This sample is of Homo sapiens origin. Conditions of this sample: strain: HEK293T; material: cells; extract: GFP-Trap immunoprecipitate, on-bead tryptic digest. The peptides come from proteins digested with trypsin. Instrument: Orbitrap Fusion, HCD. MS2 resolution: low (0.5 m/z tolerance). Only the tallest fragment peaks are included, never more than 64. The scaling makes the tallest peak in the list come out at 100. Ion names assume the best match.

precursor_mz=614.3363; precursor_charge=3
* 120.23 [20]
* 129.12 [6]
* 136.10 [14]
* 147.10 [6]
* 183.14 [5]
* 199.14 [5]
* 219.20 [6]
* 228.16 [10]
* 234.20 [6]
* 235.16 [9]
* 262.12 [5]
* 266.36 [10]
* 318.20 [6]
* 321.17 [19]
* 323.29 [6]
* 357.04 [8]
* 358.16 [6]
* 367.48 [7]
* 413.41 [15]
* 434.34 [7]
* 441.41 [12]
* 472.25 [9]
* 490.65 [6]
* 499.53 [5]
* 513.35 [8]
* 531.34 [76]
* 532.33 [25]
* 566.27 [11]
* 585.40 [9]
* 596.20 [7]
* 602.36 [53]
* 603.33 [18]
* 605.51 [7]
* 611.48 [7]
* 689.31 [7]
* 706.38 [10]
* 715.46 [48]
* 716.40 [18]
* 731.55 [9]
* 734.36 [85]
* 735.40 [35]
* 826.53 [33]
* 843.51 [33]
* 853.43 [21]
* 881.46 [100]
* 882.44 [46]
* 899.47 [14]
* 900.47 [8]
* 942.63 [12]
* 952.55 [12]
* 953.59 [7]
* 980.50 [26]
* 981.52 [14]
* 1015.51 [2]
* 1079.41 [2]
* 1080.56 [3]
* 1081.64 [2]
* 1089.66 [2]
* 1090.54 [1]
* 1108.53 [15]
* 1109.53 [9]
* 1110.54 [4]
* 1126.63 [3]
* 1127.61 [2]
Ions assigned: {"immonium F": 120.23, "y1-18": 129.12, "y1": 147.10, "a2": 199.14, "y2": 234.20, "y5^2+": 266.36, "y3": 321.17, "y4": 434.34, "b9-18^2+": 441.41, "y9^2+": 472.25, "y5-18": 513.35, "y5": 531.34, "y5 M+1": 532.33, "b6-18": 566.27, "y6-17": 585.40, "y6": 602.36, "y6 M+1": 603.33, "b12-18^2+": 611.48, "y7": 715.46, "y7 M+1": 716.40, "b8-18": 734.36, "b8-18 M+1": 735.40, "y8-17": 826.53, "y8": 843.51, "b9-18": 881.46, "b9-18 M+1": 882.44, "b9": 899.47, "b9 M+1": 900.47, "y9": 942.63, "b10-18": 980.50, "b10-18 M+1": 981.52, "y10": 1089.66, "y10 M+1": 1090.54, "b11-18": 1108.53, "b11-18 M+1": 1109.53, "b11": 1126.63, "b11 M+1": 1127.61}
Candidate sequences:
1) EPGGRSPAFVQLAPLSSK (confidence 0.99)
Modifications: none; Formula: C82H133N23O25; Monoisotopic mass: 1839.9843 Da; Precursor error: +1.5 ppm; Cleavages seen: 10 of 17; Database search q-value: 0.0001; Protein's organism: Homo sapiens; Observed mass: 1839.987 Da; Residues whose order the peaks leave open: E1-A8